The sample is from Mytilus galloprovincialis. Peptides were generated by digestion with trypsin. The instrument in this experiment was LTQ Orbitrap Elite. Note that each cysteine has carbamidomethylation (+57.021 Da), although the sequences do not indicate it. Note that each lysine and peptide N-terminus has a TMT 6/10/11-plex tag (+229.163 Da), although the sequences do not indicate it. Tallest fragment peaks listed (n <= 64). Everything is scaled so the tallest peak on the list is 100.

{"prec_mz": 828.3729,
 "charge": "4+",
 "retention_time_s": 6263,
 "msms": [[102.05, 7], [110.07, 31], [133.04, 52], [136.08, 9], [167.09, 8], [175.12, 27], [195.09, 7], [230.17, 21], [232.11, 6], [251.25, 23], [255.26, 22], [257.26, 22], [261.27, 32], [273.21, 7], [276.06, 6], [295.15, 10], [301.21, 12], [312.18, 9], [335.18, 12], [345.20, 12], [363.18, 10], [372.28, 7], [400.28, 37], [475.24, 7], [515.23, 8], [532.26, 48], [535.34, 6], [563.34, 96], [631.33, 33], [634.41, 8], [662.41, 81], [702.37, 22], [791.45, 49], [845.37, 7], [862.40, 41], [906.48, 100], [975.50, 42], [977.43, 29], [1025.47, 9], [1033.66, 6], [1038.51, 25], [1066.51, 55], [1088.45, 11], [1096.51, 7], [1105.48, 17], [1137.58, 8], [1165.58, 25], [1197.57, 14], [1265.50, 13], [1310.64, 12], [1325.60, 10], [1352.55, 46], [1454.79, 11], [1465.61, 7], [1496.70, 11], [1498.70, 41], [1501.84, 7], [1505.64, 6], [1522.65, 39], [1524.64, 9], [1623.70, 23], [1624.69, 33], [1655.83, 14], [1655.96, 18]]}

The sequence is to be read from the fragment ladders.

Precursor at m/z 828.3729 and 4+, hence neutral mass 3309.462 Da.

Here is the y series, read from the C-terminus and starting from water plus a proton (19.018):
y1 175.12: +156.10 = R
y2 312.18: +137.06 = H
y3 475.24: +163.06 = Y
y4 532.26: +57.02 = G
y5 631.33: +99.07 = V
y6 702.37: +71.04 = A
y7 862.40: +160.03 = C(+57.02)
y8 977.43: +115.03 = D
y9 1105.48: +128.05 = Q
y10 1265.50: +160.02 = C(+57.02)
y11 1352.55: +87.05 = S
y13 1522.65: +170.10 = a gap that may be A + V, or G + L/I (this step gives no order)
y14 1623.70: +101.05 = T
Spacing between the final y ion and MH+: 1686.77 = residues left unassigned

b ladder (N-terminus first), start = proton (1.007):
b1 301.21: +300.20 = A with the terminal +229.16
b2 400.28: +99.07 = V
b3 563.34: +163.06 = Y
b4 662.41: +99.07 = V
b5 791.45: +129.04 = E
b6 906.48: +115.03 = D
b7 1066.51: +160.03 = C(+57.02)
b8 1165.58: +99.07 = V
b9 1325.60: +160.02 = C(+57.02)

Between the cleavages of b 1325.60 and y 1623.70, by the precursor mass: 362.18 = residues left unassigned

So far the sequence reads AVYVEDCVC<gap 362.18>T<gap 170.10>SCQDCAVGYHR, with masses in place of the unread parts.

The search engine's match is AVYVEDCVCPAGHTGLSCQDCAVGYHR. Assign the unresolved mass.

362.18 Da is PAGH, whose residues add up to 362.170.
170.10 Da is GL, whose residues add up to 170.106.
Whole peptide: calculated 3309.463 Da, measured 3309.462.

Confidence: secure
Ion assignments: 102.05 immonium E, 110.07 immonium H, 133.04 immonium C(cam), 136.08 immonium Y, 167.09 int. GH-CO, 175.12 y1, 195.09 int. GH, 230.17 cleaved tag, 273.21 a1, 276.06 int. DC, 295.15 y2-NH3, 301.21 b1, 312.18 y2, 363.18 int. PAGH, 372.28 a2, 400.28 b2, 475.24 y3, 515.23 y4-NH3, 532.26 y4, 535.34 a3, 563.34 b3, 631.33 y5, 634.41 a4, 662.41 b4, 702.37 y6, 791.45 b5, 845.37 y7-NH3, 862.40 y7, 906.48 b6, 977.43 y8, 1038.51 a7, 1066.51 b7, 1088.45 y9-NH3, 1105.48 y9, 1137.58 a8, 1165.58 b8, 1265.50 y10, 1325.60 b9, 1352.55 y11, 1505.64 y26(2+), 1522.65 y13, 1623.70 y14, 1624.69 y14 iso1